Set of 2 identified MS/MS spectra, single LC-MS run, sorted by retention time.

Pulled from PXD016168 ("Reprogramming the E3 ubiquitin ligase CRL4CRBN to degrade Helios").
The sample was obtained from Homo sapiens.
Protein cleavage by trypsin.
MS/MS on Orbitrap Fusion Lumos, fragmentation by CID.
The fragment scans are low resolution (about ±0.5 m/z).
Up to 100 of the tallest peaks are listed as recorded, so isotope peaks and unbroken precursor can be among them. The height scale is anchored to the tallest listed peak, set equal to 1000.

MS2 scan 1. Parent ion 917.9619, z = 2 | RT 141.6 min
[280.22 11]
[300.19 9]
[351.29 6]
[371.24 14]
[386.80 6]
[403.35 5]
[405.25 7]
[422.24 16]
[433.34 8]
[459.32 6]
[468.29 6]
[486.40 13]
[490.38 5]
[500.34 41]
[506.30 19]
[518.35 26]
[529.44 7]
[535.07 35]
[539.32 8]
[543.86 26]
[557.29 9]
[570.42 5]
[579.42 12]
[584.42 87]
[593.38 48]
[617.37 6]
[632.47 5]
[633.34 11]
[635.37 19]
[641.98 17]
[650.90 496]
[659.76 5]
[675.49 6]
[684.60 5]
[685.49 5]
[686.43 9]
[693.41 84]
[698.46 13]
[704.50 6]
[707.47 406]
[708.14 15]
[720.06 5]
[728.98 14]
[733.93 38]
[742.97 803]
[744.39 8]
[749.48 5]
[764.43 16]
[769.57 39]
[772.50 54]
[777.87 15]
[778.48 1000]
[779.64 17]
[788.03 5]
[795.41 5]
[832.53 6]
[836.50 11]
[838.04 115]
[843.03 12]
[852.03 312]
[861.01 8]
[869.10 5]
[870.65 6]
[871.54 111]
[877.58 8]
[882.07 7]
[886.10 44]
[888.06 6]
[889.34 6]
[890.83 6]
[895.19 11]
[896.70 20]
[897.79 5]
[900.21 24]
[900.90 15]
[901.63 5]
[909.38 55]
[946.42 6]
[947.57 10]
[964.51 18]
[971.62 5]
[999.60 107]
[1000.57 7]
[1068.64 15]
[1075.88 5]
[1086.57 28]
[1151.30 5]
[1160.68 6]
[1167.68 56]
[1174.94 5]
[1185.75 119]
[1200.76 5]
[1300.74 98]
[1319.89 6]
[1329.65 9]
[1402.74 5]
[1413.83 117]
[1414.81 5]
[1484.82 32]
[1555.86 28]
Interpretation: (+229.16)-FEEHVQSVDIAAFN
Probability correct: 99%
Also possible: nothing close
Fragment ions: {"778.48": "b12²⁺", "742.97": "b11²⁺", "650.90": "b9²⁺", "707.47": "b10²⁺", "852.03": "b13²⁺", "1185.75": "b8", "1413.83": "b10", "871.54": "b5", "999.60": "b6", "1300.74": "b9", "584.42": "b8-H2O²⁺", "1167.68": "b8-H2O", "772.50": "b4", "593.38": "b8²⁺", "769.57": "b12-H2O²⁺", "733.93": "b11-H2O²⁺", "1484.82": "b11", "1086.57": "b7", "1555.86": "b12", "518.35": "y5-NH3", "543.86": "b7²⁺", "1000.57": "b6 13C", "1414.81": "b10 13C"}

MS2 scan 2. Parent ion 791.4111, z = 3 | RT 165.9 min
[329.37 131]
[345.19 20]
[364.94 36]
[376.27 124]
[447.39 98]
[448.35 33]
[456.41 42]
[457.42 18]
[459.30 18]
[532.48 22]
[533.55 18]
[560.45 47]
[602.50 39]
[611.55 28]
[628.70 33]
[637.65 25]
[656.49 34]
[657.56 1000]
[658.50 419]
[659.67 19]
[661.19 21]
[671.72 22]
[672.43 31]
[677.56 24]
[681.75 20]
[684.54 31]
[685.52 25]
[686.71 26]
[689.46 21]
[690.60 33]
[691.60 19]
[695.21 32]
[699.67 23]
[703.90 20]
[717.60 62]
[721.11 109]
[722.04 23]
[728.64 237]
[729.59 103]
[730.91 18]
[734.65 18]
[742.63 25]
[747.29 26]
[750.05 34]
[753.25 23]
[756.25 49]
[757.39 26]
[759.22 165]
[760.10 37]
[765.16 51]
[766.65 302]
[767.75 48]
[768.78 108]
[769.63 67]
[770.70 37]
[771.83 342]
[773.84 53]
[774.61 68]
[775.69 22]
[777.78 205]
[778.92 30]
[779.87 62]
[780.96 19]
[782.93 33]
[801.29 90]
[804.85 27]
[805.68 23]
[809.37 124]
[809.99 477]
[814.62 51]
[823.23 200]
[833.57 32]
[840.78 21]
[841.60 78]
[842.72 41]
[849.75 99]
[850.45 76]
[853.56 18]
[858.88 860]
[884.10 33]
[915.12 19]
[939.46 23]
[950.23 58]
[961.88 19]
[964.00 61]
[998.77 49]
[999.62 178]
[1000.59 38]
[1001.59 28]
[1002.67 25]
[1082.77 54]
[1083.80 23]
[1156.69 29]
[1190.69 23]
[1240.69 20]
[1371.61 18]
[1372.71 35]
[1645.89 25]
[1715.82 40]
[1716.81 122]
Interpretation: (+229.16)-IIS(+79.97)NASC(+57.02)TTNC(+57.02)LAPLAK(+229.16)
Probability correct: 95%
Also possible: nothing close
Fragment ions: {"657.56": "y4", "858.88": "b13²⁺", "658.50": "y4 13C", "766.65": "b11²⁺", "728.64": "y5", "823.23": "b12²⁺", "759.22": "p-H3PO4³⁺", "329.37": "y4²⁺", "376.27": "y1", "809.37": "b13-H3PO4²⁺ or y13-H2O²⁺", "729.59": "y5 13C", "849.75": "b13-H2O²⁺", "447.39": "y2", "841.60": "y6", "717.60": "b11-H3PO4²⁺", "560.45": "y3", "456.41": "b2", "842.72": "y6 13C", "1715.82": "b13", "448.35": "y2 13C", "782.93": "y12²⁺", "1156.69": "b8", "1371.61": "b10"}